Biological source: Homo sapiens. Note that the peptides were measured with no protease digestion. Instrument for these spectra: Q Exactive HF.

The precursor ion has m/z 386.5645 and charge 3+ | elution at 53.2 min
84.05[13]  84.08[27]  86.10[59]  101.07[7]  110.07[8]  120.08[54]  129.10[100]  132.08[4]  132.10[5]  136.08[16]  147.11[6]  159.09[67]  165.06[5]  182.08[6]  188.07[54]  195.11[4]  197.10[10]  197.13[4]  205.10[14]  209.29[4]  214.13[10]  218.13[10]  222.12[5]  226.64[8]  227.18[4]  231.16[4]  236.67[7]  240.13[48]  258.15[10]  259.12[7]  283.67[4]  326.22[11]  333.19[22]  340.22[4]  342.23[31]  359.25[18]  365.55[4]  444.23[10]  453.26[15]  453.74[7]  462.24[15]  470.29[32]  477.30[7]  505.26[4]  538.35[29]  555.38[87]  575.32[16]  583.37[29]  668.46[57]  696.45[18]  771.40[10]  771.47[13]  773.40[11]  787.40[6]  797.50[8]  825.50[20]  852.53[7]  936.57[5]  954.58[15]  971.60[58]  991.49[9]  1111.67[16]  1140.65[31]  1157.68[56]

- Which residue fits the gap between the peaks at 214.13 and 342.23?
  A residue mass of 128.09, that of lysine (K), matches the observed gap of 128.10.

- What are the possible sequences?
    GRKQLLEKW	0.99

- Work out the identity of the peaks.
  {"84.05": "immonium E-H2O", "84.08": "immonium K-NH3", "86.10": "immonium L/I", "101.07": "immonium Q", "159.09": "immonium W", "197.10": "b2-NH3", "205.10": "y1", "214.13": "b2", "226.64": "b4-H2O++", "283.67": "b5-NH3++", "333.19": "y2", "340.22": "b6-NH3++", "342.23": "b3", "444.23": "y3-H2O", "453.26": "b4-NH3", "462.24": "y3", "470.29": "b4", "477.30": "b8++", "555.38": "a5", "575.32": "y4", "583.37": "b5", "668.46": "a6", "696.45": "b6", "797.50": "a7", "825.50": "b7", "936.57": "b8-NH3", "1157.68": "prec"}

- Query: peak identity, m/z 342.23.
  The ion b3 gives the peak at m/z 342.23; it corresponds to the first 3 residues (GRK), charge 1+.

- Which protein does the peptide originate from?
  Clathrin heavy chain 2 (CLTCL1, P53675), residues 443 to 451; it is shared, with other genes numbering 1.